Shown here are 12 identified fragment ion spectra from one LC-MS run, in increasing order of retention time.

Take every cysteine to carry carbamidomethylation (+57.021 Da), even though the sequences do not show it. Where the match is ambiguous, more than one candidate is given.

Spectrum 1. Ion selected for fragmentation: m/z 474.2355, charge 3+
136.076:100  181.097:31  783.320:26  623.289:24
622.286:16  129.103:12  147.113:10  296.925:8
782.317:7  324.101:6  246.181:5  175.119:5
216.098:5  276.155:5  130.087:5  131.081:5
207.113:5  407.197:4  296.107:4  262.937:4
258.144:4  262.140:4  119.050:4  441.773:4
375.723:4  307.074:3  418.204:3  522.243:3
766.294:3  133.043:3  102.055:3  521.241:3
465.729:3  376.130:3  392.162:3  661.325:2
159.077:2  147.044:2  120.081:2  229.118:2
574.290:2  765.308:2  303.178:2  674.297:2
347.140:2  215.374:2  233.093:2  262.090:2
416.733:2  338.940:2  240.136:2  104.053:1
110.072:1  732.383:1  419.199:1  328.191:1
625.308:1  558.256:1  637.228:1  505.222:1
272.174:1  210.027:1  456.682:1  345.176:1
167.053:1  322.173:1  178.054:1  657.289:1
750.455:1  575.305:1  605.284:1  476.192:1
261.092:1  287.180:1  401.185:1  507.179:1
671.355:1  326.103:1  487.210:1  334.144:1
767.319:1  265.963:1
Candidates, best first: {"EHTHALASGVDAGR": 0.90}
Calculated monoisotopic mass: 1419.6855 Da; Precursor error: -0.6 ppm; Order taken from the database: E1-H4, A5-L6, G9-V10, A12-G13
Assigned peaks:
- 102.055: a1
- 110.072: imm(H)
- 175.119: y1
- 303.178: y3
- 345.176: b6^2+
- 401.185: y4-NH3
- 418.204: y4
- 487.210: b4-H2O
- 505.222: b4
- 574.290: y6
- 661.325: y7
Probable co-eluting peptide: YCTNMEK [z=2] - y1 147.113, y2 276.155, b2 324.101, y3 407.197, y4 521.241, y5 622.286, y6 782.317

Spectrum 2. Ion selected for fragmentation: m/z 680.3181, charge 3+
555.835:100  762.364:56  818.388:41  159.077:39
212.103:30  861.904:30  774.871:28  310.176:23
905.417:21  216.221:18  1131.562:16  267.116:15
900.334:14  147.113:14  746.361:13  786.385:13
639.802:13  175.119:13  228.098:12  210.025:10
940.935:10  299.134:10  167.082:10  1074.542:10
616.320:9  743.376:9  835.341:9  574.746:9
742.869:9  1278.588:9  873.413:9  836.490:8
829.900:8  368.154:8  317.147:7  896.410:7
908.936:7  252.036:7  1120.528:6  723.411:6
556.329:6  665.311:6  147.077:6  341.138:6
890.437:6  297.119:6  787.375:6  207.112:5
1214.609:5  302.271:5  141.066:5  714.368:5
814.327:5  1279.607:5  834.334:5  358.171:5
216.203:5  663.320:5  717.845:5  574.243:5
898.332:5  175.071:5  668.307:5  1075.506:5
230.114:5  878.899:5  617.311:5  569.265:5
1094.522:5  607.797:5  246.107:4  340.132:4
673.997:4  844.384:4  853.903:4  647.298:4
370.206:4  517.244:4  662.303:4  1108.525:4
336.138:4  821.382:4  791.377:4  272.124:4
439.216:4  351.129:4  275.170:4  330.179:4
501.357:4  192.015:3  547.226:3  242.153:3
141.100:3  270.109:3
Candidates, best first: {"ASASSSGGGVM(+15.99)GPSKPPEEYK": 0.99}
Calculated monoisotopic mass: 2037.9313 Da; Precursor error: +0.6 ppm; Order taken from the database: A1-S2, G9-V10, P13-K15, P17-E18
Assigned peaks:
- 141.066: b2-H2O
- 147.077: y2-NH3^2+
- 147.113: y1
- 159.077: b2
- 175.071: SS internal
- 212.103: b3-H2O
- 228.098: SAS-H2O internal
- 230.114: b3
- 246.107: SAS internal
- 299.134: b4-H2O
- 310.176: y2
- 317.147: b4
- 370.206: GPSK internal
- 439.216: y3
- 639.802: y11^2+
- 647.298: y5-H2O
- 665.311: y5
- 717.845: y13^2+
- 742.869: y15-CH4SO^2+
- 743.376: y15-CH4SO^2+ 13C
- 746.361: y14^2+
- 762.364: y6
- 774.871: y15^2+
- 786.385: y16-CH4SO^2+
- 818.388: y16^2+
- 829.900: y17-CH4SO^2+
- 861.904: y17^2+
- 873.413: y18-CH4SO^2+
- 896.410: y18-H2O^2+
- 905.417: y18^2+
- 908.936: y19-CH4SO^2+
- 940.935: y19^2+
- 1074.542: y9
- 1131.562: y10
- 1214.609: y11-CH4SO
- 1278.588: y11

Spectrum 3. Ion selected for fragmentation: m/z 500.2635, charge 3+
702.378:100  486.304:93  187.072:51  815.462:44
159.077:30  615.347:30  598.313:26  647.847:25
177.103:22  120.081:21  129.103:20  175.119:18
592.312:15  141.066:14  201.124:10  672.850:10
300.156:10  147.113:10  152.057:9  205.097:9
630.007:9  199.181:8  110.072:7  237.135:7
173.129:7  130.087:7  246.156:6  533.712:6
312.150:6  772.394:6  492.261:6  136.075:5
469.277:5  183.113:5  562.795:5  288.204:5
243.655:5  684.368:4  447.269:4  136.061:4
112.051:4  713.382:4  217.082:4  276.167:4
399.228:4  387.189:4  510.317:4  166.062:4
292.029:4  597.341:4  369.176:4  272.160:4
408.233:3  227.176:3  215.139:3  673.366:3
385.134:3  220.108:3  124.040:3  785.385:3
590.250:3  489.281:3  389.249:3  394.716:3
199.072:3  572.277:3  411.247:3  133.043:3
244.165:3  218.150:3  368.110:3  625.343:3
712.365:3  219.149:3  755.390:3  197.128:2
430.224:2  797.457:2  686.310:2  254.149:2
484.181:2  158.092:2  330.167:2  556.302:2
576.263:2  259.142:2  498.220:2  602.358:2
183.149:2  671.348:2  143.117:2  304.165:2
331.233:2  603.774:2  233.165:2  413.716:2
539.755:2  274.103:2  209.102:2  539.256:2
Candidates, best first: {"GFVAERDVDVVHR": 0.99}
Calculated monoisotopic mass: 1497.7688 Da; Precursor error: -0.1 ppm; Order taken from the database: G1-F2, E5-V8, V11-H12
Assigned peaks:
- 110.072: imm(H)
- 120.081: imm(F)
- 158.092: y1-NH3
- 175.119: y1
- 177.103: a2
- 205.097: b2
- 304.165: b3
- 411.247: y3
- 510.317: y4
- 562.795: y9^2+
- 598.313: y10^2+
- 625.343: y5
- 647.847: y11^2+

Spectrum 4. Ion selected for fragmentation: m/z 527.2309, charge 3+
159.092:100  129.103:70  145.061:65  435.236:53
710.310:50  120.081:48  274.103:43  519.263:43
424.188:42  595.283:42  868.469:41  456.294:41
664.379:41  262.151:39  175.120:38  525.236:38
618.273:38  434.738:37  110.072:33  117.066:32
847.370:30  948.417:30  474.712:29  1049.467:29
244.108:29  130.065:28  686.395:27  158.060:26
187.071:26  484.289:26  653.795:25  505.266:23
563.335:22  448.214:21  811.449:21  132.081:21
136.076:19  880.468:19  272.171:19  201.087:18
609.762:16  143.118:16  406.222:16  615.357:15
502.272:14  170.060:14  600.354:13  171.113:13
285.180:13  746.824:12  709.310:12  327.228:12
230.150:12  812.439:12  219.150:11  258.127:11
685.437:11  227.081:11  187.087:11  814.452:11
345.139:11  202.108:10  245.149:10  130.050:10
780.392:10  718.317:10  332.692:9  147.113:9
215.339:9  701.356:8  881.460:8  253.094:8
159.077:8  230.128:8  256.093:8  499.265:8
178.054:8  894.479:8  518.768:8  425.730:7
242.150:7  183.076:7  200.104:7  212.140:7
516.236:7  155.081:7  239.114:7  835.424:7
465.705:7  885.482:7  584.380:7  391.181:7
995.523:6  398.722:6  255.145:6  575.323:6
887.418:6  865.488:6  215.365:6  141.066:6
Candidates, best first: {"SGEAWTTHDFGESR": 0.99}
Calculated monoisotopic mass: 1578.6699 Da; Precursor error: +0.6 ppm; Order taken from the database: G11-E12
Assigned peaks:
- 110.072: imm(H)
- 117.066: a2
- 120.081: imm(F)
- 145.061: b2
- 159.077: GE-CO internal
- 159.092: imm(W)
- 175.120: y1
- 183.076: EA-H2O internal
- 187.071: GE internal
- 201.087: EA internal
- 239.114: TH internal
- 253.094: HD internal
- 256.093: b3-H2O
- 262.151: y2
- 274.103: b3
- 345.139: b4
- 424.188: y7^2+
- 448.214: y4
- 465.705: y8-H2O^2+
- 474.712: y8^2+
- 516.236: y9-H2O^2+
- 525.236: y9^2+
- 595.283: y5
- 609.762: y10-NH3^2+
- 618.273: y10^2+
- 653.795: y11^2+
- 709.310: y12-H2O^2+
- 710.310: y6
- 718.317: y12^2+
- 746.824: y13^2+
- 847.370: y7
- 948.417: y8
- 1049.467: y9
Probable co-eluting peptide: WGFTKYPR [z=2] - b2 244.108, y2 272.171, y3 435.236, y5 664.379, y6 811.449, y7 868.469

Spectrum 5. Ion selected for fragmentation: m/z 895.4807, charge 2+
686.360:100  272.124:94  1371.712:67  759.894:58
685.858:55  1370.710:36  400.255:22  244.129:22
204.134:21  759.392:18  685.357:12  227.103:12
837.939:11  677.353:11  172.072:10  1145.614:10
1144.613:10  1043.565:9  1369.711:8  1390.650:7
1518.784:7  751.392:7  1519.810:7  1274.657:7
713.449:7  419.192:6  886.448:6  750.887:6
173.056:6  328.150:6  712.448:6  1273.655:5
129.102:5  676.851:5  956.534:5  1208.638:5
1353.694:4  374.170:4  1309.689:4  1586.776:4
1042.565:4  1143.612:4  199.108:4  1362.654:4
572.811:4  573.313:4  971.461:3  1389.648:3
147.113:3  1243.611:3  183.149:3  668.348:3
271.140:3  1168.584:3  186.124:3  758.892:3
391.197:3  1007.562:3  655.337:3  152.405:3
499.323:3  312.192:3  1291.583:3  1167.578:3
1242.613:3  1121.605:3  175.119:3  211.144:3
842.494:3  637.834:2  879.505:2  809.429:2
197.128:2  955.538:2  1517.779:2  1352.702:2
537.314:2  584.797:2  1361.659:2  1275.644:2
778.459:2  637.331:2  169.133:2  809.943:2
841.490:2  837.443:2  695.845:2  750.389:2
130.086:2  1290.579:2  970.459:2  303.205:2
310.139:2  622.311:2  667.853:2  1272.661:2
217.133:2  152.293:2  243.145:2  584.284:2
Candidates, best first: {"GNVPLTSNGATGAISFKR": 0.90}
Calculated monoisotopic mass: 1788.9482 Da; Precursor error: -0.8 ppm; Order taken from the database: G1-N2, P4-L5, G9-A10, G12-I14, S15-K17
Assigned peaks:
- 172.072: b2
- 175.119: y1
- 243.145: a3
- 271.140: b3
- 537.314: y4
- 778.459: y7
- 809.943: y16^2+
- 879.505: y8
- 1007.562: y10
- 1121.605: y11
- 1208.638: y12
- 1309.689: y13
- 1519.810: y15
Probable co-eluting peptide: DGVFPETSNEGRVPVGK [z=2] - y1 147.113, b2 173.056, y2 204.134, b3 272.124, y3 303.205, y4 400.255, b4 419.192, y5 499.323, y7 712.448, y8 841.490, y9 955.538, y10 1042.565, y11 1143.612, y12 1272.661, y13 1369.711

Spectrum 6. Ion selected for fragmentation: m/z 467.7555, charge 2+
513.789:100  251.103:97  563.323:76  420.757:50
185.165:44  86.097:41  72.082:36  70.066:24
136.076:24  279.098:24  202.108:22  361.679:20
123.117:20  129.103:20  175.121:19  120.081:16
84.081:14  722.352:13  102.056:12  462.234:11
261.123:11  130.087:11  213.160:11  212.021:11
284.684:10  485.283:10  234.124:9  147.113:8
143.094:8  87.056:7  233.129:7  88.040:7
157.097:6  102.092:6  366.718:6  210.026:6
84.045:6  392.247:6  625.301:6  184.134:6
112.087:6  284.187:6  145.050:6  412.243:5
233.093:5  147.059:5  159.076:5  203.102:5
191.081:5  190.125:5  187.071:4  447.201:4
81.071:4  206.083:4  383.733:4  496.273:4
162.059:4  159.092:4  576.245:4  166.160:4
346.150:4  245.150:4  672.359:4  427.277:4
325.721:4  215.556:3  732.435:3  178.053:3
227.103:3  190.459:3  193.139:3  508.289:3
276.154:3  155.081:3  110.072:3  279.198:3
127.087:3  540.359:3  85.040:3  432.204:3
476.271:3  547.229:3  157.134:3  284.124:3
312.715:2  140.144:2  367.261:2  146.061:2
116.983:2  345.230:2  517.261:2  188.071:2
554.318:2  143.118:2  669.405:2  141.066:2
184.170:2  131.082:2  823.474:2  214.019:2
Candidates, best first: {"VLPYWEK": 0.95}
Calculated monoisotopic mass: 933.4960 Da; Precursor error: +0.5 ppm; Order taken from the database: V1-L2
Assigned peaks:
- 70.066: imm(P)
- 72.082: imm(V)
- 84.045: imm(E-H2O)
- 84.081: imm(K-NH3)
- 86.097: imm(L/I)
- 102.056: imm(E)
- 129.103: y1-H2O
- 130.087: y1-NH3
- 136.076: imm(Y)
- 147.113: y1
- 159.092: imm(W)
- 185.165: a2
- 213.160: b2
- 276.154: y2
- 361.679: y5^2+
- 447.201: PYW internal
- 462.234: y3
- 576.245: PYWE internal
- 625.301: y4
- 722.352: y5

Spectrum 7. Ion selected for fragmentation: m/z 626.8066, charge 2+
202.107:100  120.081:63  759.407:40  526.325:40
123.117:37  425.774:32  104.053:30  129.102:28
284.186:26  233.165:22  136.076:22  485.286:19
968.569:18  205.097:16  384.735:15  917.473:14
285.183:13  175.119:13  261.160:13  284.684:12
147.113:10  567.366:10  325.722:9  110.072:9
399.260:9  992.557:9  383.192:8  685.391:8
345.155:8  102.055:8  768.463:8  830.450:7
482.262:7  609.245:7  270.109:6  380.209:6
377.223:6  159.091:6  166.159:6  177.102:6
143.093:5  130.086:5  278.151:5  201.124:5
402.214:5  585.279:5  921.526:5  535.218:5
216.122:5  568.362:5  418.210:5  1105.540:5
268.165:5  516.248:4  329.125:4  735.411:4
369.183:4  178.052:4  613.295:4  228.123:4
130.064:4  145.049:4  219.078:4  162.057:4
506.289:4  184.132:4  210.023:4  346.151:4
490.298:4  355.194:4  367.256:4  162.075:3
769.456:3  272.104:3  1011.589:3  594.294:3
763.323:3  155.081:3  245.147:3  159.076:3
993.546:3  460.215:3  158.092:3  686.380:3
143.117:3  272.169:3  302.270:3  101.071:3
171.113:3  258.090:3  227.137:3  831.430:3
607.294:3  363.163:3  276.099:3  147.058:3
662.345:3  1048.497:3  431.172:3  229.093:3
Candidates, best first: {"FGMSAPGDIVMK": 0.99}
Calculated monoisotopic mass: 1251.5992 Da; Precursor error: -0.4 ppm; Order taken from the database: G7-D8
Assigned peaks:
- 104.053: imm(M)
- 120.081: imm(F)
- 129.102: y1-H2O
- 130.086: y1-NH3
- 147.113: y1
- 177.102: a2
- 205.097: b2
- 258.090: GMS-H2O internal
- 270.109: PGD internal
- 276.099: GMS internal
- 278.151: y2
- 377.223: y3
- 380.209: y7^2+
- 383.192: PGDI internal
- 482.262: PGDIV internal
- 490.298: y4
- 516.248: y10-NH3^2+
- 662.345: y6
- 759.407: y7
- 830.450: y8
- 917.473: y9
- 1048.497: y10
- 1105.540: y11

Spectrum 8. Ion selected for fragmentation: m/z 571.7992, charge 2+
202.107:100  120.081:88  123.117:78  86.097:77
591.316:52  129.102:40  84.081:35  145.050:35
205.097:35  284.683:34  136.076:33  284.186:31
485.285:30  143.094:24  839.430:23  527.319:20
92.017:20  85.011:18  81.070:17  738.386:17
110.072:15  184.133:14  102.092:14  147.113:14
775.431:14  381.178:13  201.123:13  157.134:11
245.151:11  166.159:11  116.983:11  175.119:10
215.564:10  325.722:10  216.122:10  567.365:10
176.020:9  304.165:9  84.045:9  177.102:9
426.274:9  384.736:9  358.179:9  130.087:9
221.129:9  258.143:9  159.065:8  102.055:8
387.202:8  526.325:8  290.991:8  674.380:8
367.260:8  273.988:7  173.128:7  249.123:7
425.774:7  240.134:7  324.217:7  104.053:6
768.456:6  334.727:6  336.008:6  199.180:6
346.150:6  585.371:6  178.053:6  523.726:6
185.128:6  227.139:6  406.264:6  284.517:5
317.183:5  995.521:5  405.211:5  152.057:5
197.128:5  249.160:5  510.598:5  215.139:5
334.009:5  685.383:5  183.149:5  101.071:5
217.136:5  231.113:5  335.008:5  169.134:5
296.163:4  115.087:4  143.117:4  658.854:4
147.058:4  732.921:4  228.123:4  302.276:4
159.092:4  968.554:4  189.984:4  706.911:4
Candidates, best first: {"FGVTFPIM(+15.99)SK": 0.99}
Calculated monoisotopic mass: 1141.5842 Da; Precursor error: -0.3 ppm; Order taken from the database: P6-I7, M8-S9
Assigned peaks:
- 84.081: imm(K-NH3)
- 86.097: imm(L/I)
- 104.053: imm(M)
- 120.081: imm(F)
- 129.102: y1-H2O
- 130.087: y1-NH3
- 147.113: y1
- 177.102: a2
- 205.097: b2
- 240.134: GVT-H2O internal
- 258.143: GVT internal
- 296.163: y5^2+
- 304.165: b3
- 317.183: y3-CH4SO
- 358.179: PIM(+15.99) internal
- 381.178: y3
- 387.202: b4-H2O
- 405.211: b4
- 527.319: y5-CH4SO
- 591.316: y5
- 738.386: y6
- 775.431: y7-CH4SO
- 839.430: y7
- 995.521: y9

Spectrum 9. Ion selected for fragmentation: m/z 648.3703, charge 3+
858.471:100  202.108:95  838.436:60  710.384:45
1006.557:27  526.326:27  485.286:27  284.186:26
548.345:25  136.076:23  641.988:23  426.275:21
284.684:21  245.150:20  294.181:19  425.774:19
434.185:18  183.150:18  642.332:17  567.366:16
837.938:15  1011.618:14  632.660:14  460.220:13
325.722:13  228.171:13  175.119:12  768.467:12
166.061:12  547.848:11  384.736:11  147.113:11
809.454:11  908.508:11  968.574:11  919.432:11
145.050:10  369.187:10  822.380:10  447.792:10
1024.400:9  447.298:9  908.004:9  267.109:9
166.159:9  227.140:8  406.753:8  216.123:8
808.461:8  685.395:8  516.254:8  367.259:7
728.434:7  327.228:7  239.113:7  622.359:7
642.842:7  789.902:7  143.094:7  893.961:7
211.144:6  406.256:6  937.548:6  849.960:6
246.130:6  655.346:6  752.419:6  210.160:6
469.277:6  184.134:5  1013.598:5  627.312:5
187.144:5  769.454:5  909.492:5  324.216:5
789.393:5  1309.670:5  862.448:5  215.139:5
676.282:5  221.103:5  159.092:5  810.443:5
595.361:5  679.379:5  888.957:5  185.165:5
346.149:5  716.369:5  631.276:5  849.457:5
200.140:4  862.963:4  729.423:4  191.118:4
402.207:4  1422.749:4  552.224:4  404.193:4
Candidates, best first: {"KVPDRLIDPTSVTNIFK": 0.99}
Calculated monoisotopic mass: 1942.0888 Da; Precursor error: +0.2 ppm; Order taken from the database: P3-D8, P9-T10, S11-V12, T13-I15
Assigned peaks:
- 147.113: y1
- 210.160: b2-H2O
- 211.144: b2-NH3
- 228.171: b2
- 294.181: y2
- 469.277: b8^2+
- 622.359: y5
- 808.461: y7
- 849.457: y15-H2O^2+
- 849.960: y15-NH3^2+
- 858.471: y15^2+
- 908.004: y16^2+
- 908.508: y16^2+ 13C
- 937.548: b8
- 1006.557: y9

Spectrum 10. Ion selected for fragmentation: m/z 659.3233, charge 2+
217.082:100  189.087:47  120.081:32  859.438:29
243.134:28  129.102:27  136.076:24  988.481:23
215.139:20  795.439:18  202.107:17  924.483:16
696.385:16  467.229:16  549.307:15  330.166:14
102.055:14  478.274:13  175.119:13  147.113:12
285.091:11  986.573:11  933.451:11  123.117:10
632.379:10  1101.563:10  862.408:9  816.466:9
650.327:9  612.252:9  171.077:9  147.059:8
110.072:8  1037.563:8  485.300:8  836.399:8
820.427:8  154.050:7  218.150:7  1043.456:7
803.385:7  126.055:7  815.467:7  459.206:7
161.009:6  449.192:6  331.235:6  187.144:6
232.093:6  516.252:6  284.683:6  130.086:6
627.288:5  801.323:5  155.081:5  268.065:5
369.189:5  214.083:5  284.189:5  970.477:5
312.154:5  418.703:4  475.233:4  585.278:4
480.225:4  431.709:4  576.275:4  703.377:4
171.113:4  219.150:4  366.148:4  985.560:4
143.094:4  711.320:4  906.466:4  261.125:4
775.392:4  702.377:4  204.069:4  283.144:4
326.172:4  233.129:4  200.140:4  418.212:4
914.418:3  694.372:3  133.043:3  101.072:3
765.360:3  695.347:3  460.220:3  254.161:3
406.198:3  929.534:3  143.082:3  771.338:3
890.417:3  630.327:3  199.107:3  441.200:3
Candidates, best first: {"SEIEYFAM(+15.99)LAK": 0.99}
Calculated monoisotopic mass: 1316.6322 Da; Precursor error: -0.1 ppm; Order taken from the database: S1-E2, Y5-F6
Assigned peaks:
- 102.055: imm(E)
- 120.081: imm(F)
- 129.102: y1-H2O
- 130.086: y1-NH3
- 136.076: imm(Y)
- 147.113: y1
- 189.087: a2
- 200.140: y2-H2O
- 215.139: EI-CO internal
- 217.082: b2
- 218.150: y2
- 243.134: EI internal
- 261.125: M(+15.99)L internal
- 312.154: b3-H2O
- 330.166: b3
- 331.235: y3
- 366.148: FAM(+15.99) internal
- 406.198: IEY internal
- 441.200: b4-H2O
- 459.206: b4
- 478.274: y4
- 549.307: y5
- 632.379: y6-CH4SO
- 795.439: y7-CH4SO
- 859.438: y7
- 924.483: y8-CH4SO
- 970.477: y8-H2O
- 988.481: y8
- 1037.563: y9-CH4SO
- 1101.563: y9

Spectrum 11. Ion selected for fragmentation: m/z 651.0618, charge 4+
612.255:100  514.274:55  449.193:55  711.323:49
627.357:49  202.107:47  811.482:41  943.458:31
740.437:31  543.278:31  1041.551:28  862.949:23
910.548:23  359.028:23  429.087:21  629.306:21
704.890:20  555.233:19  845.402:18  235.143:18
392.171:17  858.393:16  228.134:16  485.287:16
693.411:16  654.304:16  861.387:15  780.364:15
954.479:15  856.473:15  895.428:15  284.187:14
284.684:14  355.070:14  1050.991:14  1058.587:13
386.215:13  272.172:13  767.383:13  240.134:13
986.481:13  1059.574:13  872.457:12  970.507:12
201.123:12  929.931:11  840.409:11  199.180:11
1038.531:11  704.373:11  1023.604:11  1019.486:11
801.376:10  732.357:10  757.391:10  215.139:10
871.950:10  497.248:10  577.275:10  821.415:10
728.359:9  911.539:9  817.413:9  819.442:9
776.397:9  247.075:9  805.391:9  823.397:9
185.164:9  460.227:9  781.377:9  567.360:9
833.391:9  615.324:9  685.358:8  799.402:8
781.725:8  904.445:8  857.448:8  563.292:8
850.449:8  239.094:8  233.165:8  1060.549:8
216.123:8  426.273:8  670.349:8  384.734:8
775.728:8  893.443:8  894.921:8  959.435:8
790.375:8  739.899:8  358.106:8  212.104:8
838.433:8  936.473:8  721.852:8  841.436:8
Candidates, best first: {"VQEMDLPVSFHDAIDHAELGSYK": 0.90}
Calculated monoisotopic mass: 2600.2217 Da; Precursor error: -1.4 ppm; Order taken from the database: V1-Q2, E3-L6, S9-F10, H11-I14, A17-K23
Assigned peaks:
- 228.134: b2
- 629.306: y17^3+
- 728.359: y13^2+
- 767.383: y7
- 845.402: y15^2+
- 894.921: y16^2+
- 895.428: b8-NH3
- 904.445: y8
- 943.458: y17^2+
- 1019.486: y9

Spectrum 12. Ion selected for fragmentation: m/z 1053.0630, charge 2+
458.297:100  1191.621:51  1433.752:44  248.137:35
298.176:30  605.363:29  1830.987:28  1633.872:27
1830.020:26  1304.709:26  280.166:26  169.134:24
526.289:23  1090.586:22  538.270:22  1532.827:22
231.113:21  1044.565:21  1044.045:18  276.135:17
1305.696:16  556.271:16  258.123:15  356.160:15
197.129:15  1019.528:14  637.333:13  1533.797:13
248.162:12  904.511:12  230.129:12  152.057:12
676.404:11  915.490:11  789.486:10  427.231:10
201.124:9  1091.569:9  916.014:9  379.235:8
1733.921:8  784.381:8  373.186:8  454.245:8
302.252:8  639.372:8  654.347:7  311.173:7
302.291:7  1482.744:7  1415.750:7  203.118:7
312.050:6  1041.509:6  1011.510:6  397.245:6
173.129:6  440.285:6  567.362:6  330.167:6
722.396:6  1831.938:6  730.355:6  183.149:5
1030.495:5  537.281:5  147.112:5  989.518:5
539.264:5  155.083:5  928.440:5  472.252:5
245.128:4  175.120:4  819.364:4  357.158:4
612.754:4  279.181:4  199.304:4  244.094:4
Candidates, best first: {"QFPVTVELTADDLAFPLTK": 0.99}
Calculated monoisotopic mass: 2104.1092 Da; Precursor error: +1.1 ppm; Order taken from the database: Q1-F2, P16-L17
Assigned peaks:
- 147.112: y1
- 169.134: PV-CO internal
- 173.129: VT-CO internal
- 197.129: PV internal
- 201.124: VT internal
- 245.128: FP internal
- 248.137: a2
- 248.162: y2
- 258.123: b2-H2O
- 276.135: b2
- 280.166: PVT-H2O internal
- 298.176: PVT internal
- 330.167: TVE internal
- 356.160: b3-NH3
- 373.186: b3
- 397.245: PVTV internal
- 440.285: y4-H2O
- 454.245: b4-H2O
- 458.297: y4
- 472.252: b4
- 526.289: PVTVE internal
- 537.281: y10-NH3^2+
- 556.271: b5-NH3
- 605.363: y5
- 639.372: PVTVEL internal
- 676.404: y6
- 784.381: b7-NH3
- 789.486: y7
- 904.511: y8
- 915.490: y17^2+
- 1019.528: y9
- 1044.045: prec-H2O^2+
- 1044.565: prec-NH3^2+
- 1090.586: y10
- 1191.621: y11
- 1304.709: y12
- 1415.750: y13-H2O
- 1433.752: y13
- 1482.744: b14-H2O
- 1532.827: y14
- 1633.872: y15
- 1830.020: y17

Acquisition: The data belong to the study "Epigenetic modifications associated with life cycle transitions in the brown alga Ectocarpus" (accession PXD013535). Sample organism: Ectocarpus siliculosus. Digestion enzyme: trypsin. MS2 spectra: HCD, acquired on Q Exactive HF-X.